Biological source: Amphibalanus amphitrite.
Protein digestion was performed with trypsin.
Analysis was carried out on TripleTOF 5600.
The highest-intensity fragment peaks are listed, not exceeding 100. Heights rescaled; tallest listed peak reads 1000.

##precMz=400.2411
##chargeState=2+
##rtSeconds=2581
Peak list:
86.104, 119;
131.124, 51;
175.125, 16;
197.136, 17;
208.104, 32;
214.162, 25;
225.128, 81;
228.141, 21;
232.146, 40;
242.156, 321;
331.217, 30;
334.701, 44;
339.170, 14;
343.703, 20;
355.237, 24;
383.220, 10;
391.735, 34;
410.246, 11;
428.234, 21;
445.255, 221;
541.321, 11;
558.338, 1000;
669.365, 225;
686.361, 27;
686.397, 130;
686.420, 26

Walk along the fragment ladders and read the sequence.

Charge 2+ and m/z 400.2411 put the neutral mass of the precursor at 798.468 Da.

Take water plus a proton (19.018) as the start and read the y series from the C-terminus:
y1 175.125: +156.107 = R
y2 232.146: +57.021 = G
y3 331.217: +99.071 = V
y4 445.255: +114.038 = N
y5 558.338: +113.083 = L/I
y6 686.397: +128.059 = Q
The last y ion falls 113.08 short of MH+, which corresponds to L/I

The b ions, taken from the N-terminus, build up from a proton (1.007):
b2 242.156: +241.149 = a mass that would fit L/I + Q
b3 355.237: +113.081 = L/I

The peptide matched here is LQINVGR; its mass is calculated as 798.471 Da. The masses do not tell L from I, so that choice is not read from the ladders.

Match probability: 99%
Fragment ions: [(558.338, "y_5"), (242.156, "b_2"), (669.365, "y_6-NH3"), (445.255, "y_4"), (686.397, "y_6"), (225.128, "b_2-NH3"), (232.146, "y_2"), (391.735, "precursor-NH3^2+"), (331.217, "y_3"), (214.162, "a_2"), (355.237, "b_3"), (428.234, "y_4-NH3"), (343.703, "y_6^2+"), (175.125, "y_1"), (541.321, "y_5-NH3")]